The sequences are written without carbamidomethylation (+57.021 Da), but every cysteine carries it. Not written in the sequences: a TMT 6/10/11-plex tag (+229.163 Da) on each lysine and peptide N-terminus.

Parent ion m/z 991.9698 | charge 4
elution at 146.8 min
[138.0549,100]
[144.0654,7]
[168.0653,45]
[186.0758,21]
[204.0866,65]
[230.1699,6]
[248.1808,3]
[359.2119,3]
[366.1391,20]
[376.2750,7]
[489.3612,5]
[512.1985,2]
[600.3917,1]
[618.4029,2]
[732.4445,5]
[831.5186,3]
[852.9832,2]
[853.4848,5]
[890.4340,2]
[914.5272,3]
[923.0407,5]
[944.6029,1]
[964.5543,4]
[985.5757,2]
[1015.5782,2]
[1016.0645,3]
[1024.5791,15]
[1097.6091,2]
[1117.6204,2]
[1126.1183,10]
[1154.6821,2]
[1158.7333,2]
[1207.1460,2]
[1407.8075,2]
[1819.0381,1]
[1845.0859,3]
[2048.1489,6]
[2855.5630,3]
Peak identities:
| m/z | ion |
|---|---|
| 376.2750 | y1 +K |
| 489.3612 | y2 +L |
| 618.4029 | y3 +E |
| 732.4445 | y4 +N |
| 831.5186 | y5 +V |
| 944.6029 | y6 +L |
| 1158.7333 | y8 +TL |
| 359.2119 | b1 +E |
| 600.3917 | y3-18 |
| 138.0549 | HexNAc fragment oxonium |
| 144.0654 | HexNAc fragment oxonium |
| 168.0653 | HexNAc-2H2O oxonium |
| 186.0758 | HexNAc-H2O oxonium |
| 204.0866 | HexNAc oxonium |
| 366.1391 | HexHexNAc oxonium |
| 512.1985 | HexHexNAcFuc oxonium |
| 923.0407 | Y0^2 |
| 1024.5791 | Y1^2 |
| 1097.6091 | Y1+Fuc^2 |
| 1126.1183 | Y2^2 |
| 1207.1460 | Y3^2 |
| 1845.0859 | Y0 |
| 2048.1489 | Y1 |
| 230.1699 | cleaved tag |
What it could be:
  EVNDTLLVNELK, glycosylated (about 2118 Da of glycan, composition uncertain), taking the precursor as the M+2 isotope peak (prob. 0.90)

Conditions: Sample from Homo sapiens. The sample: material: lung tissue; clinical group: never-smoker lung adenocarcinoma without EGFR or ALK alteration; extract: tryptic peptides, high-pH reversed-phase fraction, global proteome; fraction: 3. Protein cleavage by trypsin. Spectra were recorded on Q Exactive using HCD fragmentation.